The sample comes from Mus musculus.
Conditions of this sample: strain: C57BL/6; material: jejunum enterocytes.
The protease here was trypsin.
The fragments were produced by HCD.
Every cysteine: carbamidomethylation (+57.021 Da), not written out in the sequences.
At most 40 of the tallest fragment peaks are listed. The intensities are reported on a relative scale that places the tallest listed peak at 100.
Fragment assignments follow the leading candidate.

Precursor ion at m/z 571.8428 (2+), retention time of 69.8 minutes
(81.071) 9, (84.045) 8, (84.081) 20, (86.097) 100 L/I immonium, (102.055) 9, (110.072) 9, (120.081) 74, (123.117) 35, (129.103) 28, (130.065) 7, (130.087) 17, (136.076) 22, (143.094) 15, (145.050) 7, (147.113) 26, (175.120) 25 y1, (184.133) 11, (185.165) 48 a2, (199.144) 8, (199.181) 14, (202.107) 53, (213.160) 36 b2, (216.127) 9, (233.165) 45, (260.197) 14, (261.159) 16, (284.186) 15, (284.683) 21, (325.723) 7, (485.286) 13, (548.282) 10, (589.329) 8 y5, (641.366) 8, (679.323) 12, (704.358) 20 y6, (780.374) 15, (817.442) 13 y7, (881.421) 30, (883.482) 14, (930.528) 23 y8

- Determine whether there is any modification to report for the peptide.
  No.

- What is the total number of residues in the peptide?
  It has 10 residues.

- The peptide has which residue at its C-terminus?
  R = arginine.

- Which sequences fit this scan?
  IVLIDDSIVR - very high, 99%

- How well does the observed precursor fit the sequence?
  The m/z calculates to 571.8426, so the error is +0.3 ppm.